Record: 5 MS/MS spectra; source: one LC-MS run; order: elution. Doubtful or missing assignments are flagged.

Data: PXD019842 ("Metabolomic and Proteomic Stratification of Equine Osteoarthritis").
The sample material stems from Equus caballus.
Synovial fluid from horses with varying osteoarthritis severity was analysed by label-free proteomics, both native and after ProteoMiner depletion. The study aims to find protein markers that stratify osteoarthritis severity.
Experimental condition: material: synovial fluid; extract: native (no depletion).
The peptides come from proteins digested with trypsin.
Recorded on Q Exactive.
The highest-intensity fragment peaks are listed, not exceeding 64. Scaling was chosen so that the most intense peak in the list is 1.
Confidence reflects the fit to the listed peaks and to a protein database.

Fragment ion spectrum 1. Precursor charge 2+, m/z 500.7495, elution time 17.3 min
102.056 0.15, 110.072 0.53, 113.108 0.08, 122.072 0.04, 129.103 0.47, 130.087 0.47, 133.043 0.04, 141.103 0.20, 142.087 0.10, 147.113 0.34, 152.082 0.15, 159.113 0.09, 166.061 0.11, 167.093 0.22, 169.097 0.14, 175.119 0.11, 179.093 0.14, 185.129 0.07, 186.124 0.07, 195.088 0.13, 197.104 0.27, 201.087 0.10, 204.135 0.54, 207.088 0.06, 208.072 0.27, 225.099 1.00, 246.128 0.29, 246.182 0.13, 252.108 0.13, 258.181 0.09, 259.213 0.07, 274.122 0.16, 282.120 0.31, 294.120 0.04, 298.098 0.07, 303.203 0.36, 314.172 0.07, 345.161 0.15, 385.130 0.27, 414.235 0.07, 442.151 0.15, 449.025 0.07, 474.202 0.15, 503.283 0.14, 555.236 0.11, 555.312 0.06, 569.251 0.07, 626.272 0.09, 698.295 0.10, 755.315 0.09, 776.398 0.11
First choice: SHC[Carbamidomethyl]IAE[Carbamidomethyl]VK - 70%
Interpreted peaks:
110.072 → imm H
129.103 → y1-H2O
130.087 → y1-NH3
133.043 → imm C(cam)
147.113 → y1
197.104 → a2
207.088 → b2-H2O
225.099 → b2
246.182 → y2
345.161 → int(C[Carbamidomethyl]IA)
385.130 → b3
414.235 → y3-H2O
503.283 → y4
569.251 → b5
755.315 → b6
776.398 → y6

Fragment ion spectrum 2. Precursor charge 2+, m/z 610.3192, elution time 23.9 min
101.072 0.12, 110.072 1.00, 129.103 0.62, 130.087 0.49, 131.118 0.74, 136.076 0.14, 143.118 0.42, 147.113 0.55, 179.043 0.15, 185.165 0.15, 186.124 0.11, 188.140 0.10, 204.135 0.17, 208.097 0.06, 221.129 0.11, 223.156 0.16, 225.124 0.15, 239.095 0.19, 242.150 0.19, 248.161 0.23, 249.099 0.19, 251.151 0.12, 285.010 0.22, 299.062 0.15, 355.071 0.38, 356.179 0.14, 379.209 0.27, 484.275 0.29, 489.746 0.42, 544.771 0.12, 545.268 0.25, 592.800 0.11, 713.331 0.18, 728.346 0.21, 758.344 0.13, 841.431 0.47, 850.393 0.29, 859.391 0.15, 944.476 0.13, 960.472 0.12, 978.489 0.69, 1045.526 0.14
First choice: LQHLEDTLTK, carrying a sodium ion in place of a proton (+21.982 Da) at an undetermined site - 90%
Interpreted peaks:
101.072 → imm Q
110.072 → imm H
129.103 → y1-H2O
130.087 → y1-NH3
147.113 → y1
223.156 → int(HL-CO)
225.124 → b2-NH3
242.150 → b2
248.161 → y2
251.151 → int(HL)
379.209 → b3
489.746 → y8 2+
544.771 → y9-H2O 2+
545.268 → y9-NH3 2+
728.346 → y6
758.344 → b6
841.431 → y7
859.391 → b7
960.472 → y8-H2O
978.489 → y8

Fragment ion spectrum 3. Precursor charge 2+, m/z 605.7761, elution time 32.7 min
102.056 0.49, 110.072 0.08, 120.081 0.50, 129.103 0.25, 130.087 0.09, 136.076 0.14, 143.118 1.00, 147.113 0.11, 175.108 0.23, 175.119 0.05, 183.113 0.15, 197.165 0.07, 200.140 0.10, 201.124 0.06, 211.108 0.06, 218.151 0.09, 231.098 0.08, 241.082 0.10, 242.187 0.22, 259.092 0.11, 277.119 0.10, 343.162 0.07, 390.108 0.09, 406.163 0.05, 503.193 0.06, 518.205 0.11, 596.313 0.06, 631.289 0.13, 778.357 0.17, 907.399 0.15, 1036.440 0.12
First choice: KNC[Carbamidomethyl]DLFEEVG - 99%
Interpreted peaks:
102.056 → imm E
120.081 → imm F
175.108 → y2
390.108 → int(NC[Carbamidomethyl]D)
406.163 → int(FEE)
503.193 → int(NC[Carbamidomethyl]DL)
518.205 → b4
631.289 → b5
778.357 → b6
907.399 → b7
1036.440 → b8

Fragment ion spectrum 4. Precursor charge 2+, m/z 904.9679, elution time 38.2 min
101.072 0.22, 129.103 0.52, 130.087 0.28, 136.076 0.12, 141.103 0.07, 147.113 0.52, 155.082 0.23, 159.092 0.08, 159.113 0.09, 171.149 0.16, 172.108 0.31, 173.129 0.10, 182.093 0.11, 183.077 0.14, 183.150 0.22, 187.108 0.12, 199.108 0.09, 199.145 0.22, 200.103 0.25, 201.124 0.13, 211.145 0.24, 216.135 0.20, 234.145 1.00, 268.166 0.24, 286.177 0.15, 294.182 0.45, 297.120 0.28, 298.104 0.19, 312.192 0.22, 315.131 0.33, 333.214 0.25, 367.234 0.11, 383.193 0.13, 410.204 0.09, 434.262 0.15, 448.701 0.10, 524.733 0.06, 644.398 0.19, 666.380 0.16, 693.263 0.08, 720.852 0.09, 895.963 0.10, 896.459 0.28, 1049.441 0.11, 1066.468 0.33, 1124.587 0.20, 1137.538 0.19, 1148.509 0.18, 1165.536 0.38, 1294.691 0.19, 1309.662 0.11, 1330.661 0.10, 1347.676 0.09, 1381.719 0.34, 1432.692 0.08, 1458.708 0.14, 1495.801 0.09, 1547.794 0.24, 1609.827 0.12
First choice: QADLSGITEEVPLTVSK with a sodium ion in place of a proton (+21.982 Da) (unlocalised) - 90%
Interpreted peaks:
101.072 → a1
129.103 → y1-H2O
130.087 → y1-NH3
147.113 → y1
159.113 → int(VS-CO)
172.108 → a2
173.129 → int(LS-CO)
182.093 → b2-H2O
183.077 → b2-NH3
183.150 → int(PL-CO)
187.108 → int(VS)
200.103 → b2
201.124 → int(LS)
211.145 → int(PL)
216.135 → y2-H2O
234.145 → y2
294.182 → int(PLT-H2O)
297.120 → b3-H2O
298.104 → b3-NH3
312.192 → int(PLT)
315.131 → b3
333.214 → y3
410.204 → b4-H2O
434.262 → y4
644.398 → y6
895.963 → precursor-H2O 2+
896.459 → precursor-NH3 2+
1049.441 → b10-NH3
1066.468 → b10
1124.587 → y10
1137.538 → a11
1148.509 → b11-NH3
1165.536 → b11
1294.691 → y12
1381.719 → y13
1458.708 → b14-H2O
1609.827 → y15

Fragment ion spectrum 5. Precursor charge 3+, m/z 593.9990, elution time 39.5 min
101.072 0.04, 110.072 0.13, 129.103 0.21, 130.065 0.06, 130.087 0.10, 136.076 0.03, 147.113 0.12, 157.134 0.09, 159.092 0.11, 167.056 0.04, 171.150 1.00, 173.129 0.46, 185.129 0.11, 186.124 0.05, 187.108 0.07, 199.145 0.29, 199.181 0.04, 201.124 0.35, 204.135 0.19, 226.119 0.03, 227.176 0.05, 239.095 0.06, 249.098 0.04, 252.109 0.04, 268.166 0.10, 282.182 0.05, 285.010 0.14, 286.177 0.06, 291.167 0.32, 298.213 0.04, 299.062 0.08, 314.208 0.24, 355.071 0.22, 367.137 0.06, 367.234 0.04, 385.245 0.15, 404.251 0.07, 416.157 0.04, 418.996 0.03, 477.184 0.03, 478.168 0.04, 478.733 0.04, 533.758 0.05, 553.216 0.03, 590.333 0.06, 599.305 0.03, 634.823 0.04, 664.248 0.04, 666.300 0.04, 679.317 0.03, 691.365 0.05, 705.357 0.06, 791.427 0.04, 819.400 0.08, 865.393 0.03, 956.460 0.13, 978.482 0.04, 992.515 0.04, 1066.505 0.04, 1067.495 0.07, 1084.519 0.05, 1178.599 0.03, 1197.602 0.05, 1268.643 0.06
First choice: VVSILAIQHNDWLSGK - 75%
Interpreted peaks:
101.072 → imm Q
110.072 → imm H
129.103 → y1-H2O
130.087 → y1-NH3
147.113 → y1
157.134 → int(LA-CO)
159.092 → imm W
171.150 → a2
173.129 → int(SI-CO)
185.129 → int(LA)
186.124 → y2-H2O
187.108 → y2-NH3
199.145 → b2
199.181 → int(IL-CO)
201.124 → int(SI)
204.135 → y2
227.176 → int(IL)
252.109 → int(HN)
268.166 → b3-H2O
286.177 → b3
291.167 → y3
298.213 → int(ILA)
314.208 → int(SIL)
367.137 → int(HND)
385.245 → int(SILA)
404.251 → y4
416.157 → int(NDW)
478.733 → y8 2+
533.758 → y9-H2O 2+
553.216 → int(HNDW)
590.333 → y5
599.305 → y10 2+
634.823 → y11 2+
691.365 → y12 2+
705.357 → y6
791.427 → y14 2+
819.400 → y7
956.460 → y8
1066.505 → y9-H2O
1067.495 → y9-NH3
1084.519 → y9
1197.602 → y10
1268.643 → y11